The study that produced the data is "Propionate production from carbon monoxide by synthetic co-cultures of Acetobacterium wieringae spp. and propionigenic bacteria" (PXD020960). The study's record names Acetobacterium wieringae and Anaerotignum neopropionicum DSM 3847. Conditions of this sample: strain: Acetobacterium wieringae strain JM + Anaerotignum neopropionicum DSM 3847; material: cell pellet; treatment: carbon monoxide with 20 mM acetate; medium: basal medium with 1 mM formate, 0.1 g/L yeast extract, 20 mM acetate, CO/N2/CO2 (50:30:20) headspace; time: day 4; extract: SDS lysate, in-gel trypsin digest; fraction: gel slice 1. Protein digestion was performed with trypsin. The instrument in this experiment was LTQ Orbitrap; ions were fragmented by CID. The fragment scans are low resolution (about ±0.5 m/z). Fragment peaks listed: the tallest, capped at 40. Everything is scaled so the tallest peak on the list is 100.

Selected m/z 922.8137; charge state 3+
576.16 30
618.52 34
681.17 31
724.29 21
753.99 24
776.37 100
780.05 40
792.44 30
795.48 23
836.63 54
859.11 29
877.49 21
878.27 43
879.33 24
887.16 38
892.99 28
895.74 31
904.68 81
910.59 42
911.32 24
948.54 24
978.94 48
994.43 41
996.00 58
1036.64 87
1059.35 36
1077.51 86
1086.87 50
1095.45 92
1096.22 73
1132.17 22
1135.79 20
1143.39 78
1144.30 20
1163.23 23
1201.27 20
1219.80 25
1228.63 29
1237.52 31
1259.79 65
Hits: {"TFDVITDTTTPAVTLIEATGTNGTAQK": "good"}
Mods: none | Elemental formula: C119H196N30O45 | Calculated mass: 2765.3971 Da | Precursor error: +8.0 ppm | Cleavages seen: 11 of 26 | Species: Acetobacterium wieringae | Neutral mass: 2765.419 Da | Order not fixed by the main ion series: T1-F2, D3-I5, T6-D7, P11-I16, G20-T21, G23-K27
Fragment annotation: [(576.16, "b5"), (618.52, "y6"), (776.37, "y8"), (780.05, "b15-H2O²⁺"), (792.44, "b7"), (836.63, "y17²⁺"), (877.49, "y9"), (887.16, "y18²⁺"), (948.54, "y10"), (994.43, "b9"), (996.00, "b19²⁺"), (1077.51, "y11"), (1095.45, "b10"), (1132.17, "b22²⁺"), (1259.79, "y25²⁺")]